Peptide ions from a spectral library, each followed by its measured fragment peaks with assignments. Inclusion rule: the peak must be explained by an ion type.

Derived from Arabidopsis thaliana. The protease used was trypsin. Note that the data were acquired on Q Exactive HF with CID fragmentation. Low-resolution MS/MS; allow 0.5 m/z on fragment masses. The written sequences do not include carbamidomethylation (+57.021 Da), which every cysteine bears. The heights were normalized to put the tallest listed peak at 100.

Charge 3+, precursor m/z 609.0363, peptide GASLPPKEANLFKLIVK
700.6 12 y12 2+
740.1 11 y13-H2O 2+
747.8 7 y6
749.2 100 y13 2+
849.2 21 y15 2+
Probability: 99%

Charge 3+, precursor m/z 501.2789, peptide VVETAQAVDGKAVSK
401.3 2 a4
537.3 3 y11 2+
587.9 6 y12 2+
643.6 20 y13-H2O 2+
652.6 100 y13 2+
702.0 3 y14 2+
704.6 2 y7
Probability: 98%

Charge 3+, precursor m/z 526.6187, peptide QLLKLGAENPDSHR
306.3 39 y5 2+
355.3 11 b3
466.2 57 b4-NH3
482.9 17 y9-H2O 2+
491.9 48 y9 2+
496.2 31 y4-H2O
514.4 34 y4
520.8 100 precursor-H2O 3+
548.5 21 y10 2+
579.5 16 b5-NH3
590.4 11 b11 2+
669.2 54 y12 2+
Probability: 99%